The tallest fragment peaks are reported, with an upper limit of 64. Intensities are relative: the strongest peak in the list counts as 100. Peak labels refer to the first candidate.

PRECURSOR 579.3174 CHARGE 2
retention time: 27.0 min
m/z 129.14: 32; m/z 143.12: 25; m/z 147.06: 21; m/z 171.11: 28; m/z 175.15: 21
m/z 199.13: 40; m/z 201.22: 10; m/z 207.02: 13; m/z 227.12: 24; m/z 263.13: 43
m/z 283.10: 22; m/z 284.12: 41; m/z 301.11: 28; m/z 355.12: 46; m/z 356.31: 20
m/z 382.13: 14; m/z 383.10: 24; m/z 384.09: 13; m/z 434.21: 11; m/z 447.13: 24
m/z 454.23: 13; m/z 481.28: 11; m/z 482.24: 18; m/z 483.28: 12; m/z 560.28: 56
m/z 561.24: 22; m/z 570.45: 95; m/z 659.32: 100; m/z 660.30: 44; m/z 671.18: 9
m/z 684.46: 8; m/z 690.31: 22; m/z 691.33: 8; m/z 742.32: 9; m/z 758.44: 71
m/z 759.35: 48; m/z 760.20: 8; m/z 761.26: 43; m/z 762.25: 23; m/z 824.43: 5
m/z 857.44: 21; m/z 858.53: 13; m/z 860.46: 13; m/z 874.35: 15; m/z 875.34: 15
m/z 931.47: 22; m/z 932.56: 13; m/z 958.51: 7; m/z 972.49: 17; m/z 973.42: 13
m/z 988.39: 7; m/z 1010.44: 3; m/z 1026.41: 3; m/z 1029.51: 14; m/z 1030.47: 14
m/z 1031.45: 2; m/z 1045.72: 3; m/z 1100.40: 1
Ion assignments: 175.15 -> y1, 283.10 -> b3-H2O, 284.12 -> b3-NH3, 301.11 -> b3, 382.13 -> b4-H2O, 383.10 -> b4-NH3, 447.13 -> y4, 481.28 -> b5-H2O, 482.24 -> b5-NH3, 560.28 -> y5, 561.24 -> y5 isotope, 570.45 -> p-H2O 2+, 659.32 -> y6, 660.30 -> y6 isotope, 758.44 -> y7, 857.44 -> y8, 858.53 -> y8 isotope, 972.49 -> y9, 973.42 -> y9 isotope, 1029.51 -> y10
Candidates:
#1 QGDVVVINASR (0.99)
Mods: none; Calculated monoisotopic mass: 1156.6200 Da; Precursor mass error: +0.2 ppm; Bond coverage: 8 of 10; Protein: Probable imidazolonepropionase (amdhd1, Q561L6); Location: 388-398; Organism: Xenopus laevis; Neutral mass: 1156.620 Da; Order taken from the database: N8-S10

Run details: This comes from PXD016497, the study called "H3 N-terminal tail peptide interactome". Sample: Xenopus laevis. Streptavidin beads carrying biotinylated H3.3 tail peptides incubated with interphase or mitotic egg extracts, washed, on-bead trypsin/LysC digestion, C18 StageTip desalting; RSLCnano nanoLC coupled to an Orbitrap Fusion Tribrid; Sequest HF search (Proteome Discoverer). Conditions of this sample: material: egg extract; extract: biotinylated H3.3 N-terminal tail peptide pull-down, streptavidin beads. Enzyme used for proteolysis: trypsin. Method used for fragmentation: HCD. Low-resolution MS/MS; allow 0.5 m/z on fragment masses.